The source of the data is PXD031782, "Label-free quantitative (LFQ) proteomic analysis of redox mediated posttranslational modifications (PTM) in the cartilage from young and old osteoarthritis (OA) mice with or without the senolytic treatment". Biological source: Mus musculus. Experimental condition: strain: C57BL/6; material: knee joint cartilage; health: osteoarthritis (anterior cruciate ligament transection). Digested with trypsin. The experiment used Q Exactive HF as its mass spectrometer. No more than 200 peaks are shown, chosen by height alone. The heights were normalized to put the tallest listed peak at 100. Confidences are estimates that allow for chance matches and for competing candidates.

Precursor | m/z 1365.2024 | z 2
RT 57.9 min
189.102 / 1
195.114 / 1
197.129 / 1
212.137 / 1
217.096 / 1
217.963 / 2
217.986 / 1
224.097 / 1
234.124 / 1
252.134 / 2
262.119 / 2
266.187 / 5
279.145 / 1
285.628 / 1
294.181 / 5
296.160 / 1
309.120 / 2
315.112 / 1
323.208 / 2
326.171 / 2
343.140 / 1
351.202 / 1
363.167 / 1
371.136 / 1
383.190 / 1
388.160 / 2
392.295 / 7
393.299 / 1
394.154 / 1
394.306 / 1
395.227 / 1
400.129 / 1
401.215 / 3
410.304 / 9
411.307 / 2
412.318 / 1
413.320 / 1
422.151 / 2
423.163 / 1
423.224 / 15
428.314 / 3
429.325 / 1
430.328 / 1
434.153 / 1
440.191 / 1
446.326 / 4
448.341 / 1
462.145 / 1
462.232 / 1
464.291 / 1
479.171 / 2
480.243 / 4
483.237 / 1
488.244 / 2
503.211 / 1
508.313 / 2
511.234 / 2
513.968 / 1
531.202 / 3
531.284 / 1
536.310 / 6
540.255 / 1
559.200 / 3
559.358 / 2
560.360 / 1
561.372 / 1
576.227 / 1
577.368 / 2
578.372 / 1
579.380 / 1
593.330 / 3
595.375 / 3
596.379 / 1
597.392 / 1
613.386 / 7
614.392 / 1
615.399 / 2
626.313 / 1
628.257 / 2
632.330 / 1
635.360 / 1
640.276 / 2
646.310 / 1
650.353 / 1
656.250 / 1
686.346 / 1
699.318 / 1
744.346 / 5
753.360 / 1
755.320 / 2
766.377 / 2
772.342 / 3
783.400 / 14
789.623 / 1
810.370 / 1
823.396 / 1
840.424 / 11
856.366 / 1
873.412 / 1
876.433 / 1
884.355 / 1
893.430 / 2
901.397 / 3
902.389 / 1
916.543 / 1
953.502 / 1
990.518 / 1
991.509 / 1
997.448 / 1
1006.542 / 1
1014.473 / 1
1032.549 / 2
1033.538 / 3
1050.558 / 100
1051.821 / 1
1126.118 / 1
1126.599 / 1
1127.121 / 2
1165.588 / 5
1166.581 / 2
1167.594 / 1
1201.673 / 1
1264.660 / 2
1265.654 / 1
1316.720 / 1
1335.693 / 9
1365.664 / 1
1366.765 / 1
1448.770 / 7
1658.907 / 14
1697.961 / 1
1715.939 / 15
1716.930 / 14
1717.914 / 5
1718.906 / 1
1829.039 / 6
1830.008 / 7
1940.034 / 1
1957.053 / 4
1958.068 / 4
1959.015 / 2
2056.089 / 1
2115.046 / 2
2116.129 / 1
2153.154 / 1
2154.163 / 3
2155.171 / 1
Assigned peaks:
  195.11 PP internal
  197.13 PV internal
  234.12 a2+
  252.13 GPP internal
  262.12 b2+
  294.18 PPV internal
  296.16 PPT internal
  315.11 C(+57.02)GP internal
  326.17 PVE internal
  351.20 GPPV internal
  383.19 AVDP internal
  394.15 a3+
  401.22 y3+
  422.15 b3+
  423.22 PPVE internal
  479.17 b4+
  480.24 PPTSP internal
  488.24 y4+
  536.31 PPVEI internal
  576.23 b5+
  593.33 PPVEIG internal
  686.35 y6+
  744.35 a7+
  766.38 y7-NH3+
  772.34 b7+
  783.40 y7+
  823.40 y8-NH3+
  840.42 y8+
  901.40 b8+
  953.50 y9+
  1014.47 b9+
  1032.55 y10-H2O+
  1033.54 y10-NH3+
  1050.56 y10+
  1126.12 y22++
  1165.59 y11+
  1264.66 y12+
  1265.65 y12+ iso1
  1335.69 y13+
  1448.77 y14+
  1658.91 y16+
  1715.94 y17+
  1716.93 y17+ iso1
  1829.04 y18+
  1940.03 y19-H2O+
  2154.16 y21+
  2155.17 y21+ iso1
Candidates:
* (+57.02)-FGC(+57.02)GPPVEIGPILAVDPLGPPTSPER | 70%
* something unlisted | 30%